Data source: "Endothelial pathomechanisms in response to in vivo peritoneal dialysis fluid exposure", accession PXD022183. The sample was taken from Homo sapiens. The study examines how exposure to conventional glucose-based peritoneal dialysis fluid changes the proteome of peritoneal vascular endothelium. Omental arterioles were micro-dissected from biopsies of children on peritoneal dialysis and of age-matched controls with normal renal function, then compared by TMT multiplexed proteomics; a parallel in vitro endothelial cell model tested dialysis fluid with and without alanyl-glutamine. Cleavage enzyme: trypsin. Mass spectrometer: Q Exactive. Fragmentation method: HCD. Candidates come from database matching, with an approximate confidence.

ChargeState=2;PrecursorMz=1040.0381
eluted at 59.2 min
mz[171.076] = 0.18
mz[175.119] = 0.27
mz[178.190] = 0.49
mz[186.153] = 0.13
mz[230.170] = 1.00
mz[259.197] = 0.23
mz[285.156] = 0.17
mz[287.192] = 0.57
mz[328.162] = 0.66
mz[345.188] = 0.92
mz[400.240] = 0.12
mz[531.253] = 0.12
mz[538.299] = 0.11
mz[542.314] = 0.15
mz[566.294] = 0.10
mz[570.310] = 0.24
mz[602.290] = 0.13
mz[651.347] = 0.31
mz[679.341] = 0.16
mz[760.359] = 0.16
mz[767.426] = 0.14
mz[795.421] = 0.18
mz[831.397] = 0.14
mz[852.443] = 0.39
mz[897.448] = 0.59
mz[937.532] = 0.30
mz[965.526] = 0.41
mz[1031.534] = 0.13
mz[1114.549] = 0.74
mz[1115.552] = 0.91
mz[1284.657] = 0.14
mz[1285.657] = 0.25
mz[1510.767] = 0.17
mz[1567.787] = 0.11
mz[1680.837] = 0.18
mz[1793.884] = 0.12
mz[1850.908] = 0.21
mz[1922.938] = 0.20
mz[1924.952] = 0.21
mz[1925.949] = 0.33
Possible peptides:
1. (tmt)-GP(ox)P(ox)GPQGLP(ox)GLAGTAGEP(ox)GR [likely]
Observed mass: 2078.062 Da
Explained peaks:
mz[171.076] = 0.18 "internal P(ox)G"
mz[175.119] = 0.27 "y1+"
mz[178.190] = 0.49 "?"
mz[186.153] = 0.13 "?"
mz[230.170] = 1.00 "tag ion"
mz[259.197] = 0.23 "a1+"
mz[285.156] = 0.17 "?"
mz[287.192] = 0.57 "b1+"
mz[328.162] = 0.66 "y3-NH3+"
mz[345.188] = 0.92 "y3+"
mz[400.240] = 0.12 "b2+"
mz[531.253] = 0.12 "y5+"
mz[538.299] = 0.11 "?"
mz[542.314] = 0.15 "a4+"
mz[566.294] = 0.10 "internal P(ox)GPQGL"
mz[570.310] = 0.24 "b4+"
mz[602.290] = 0.13 "y6+"
mz[651.347] = 0.31 "?"
mz[679.341] = 0.16 "?"
mz[760.359] = 0.16 "y8+"
mz[767.426] = 0.14 "a6+"
mz[795.421] = 0.18 "b6+"
mz[831.397] = 0.14 "y9+"
mz[852.443] = 0.39 "b7+"
mz[897.448] = 0.59 "?"
mz[937.532] = 0.30 "a8+"
mz[965.526] = 0.41 "b8+"
mz[1031.534] = 0.13 "parent-NH3++"
mz[1114.549] = 0.74 "y12+"
mz[1115.552] = 0.91 "y12+ iso1"
mz[1284.657] = 0.14 "y14+"
mz[1285.657] = 0.25 "?"
mz[1510.767] = 0.17 "?"
mz[1567.787] = 0.11 "?"
mz[1680.837] = 0.18 "?"
mz[1793.884] = 0.12 "?"
mz[1850.908] = 0.21 "?"
mz[1922.938] = 0.20 "?"
mz[1924.952] = 0.21 "?"
mz[1925.949] = 0.33 "?"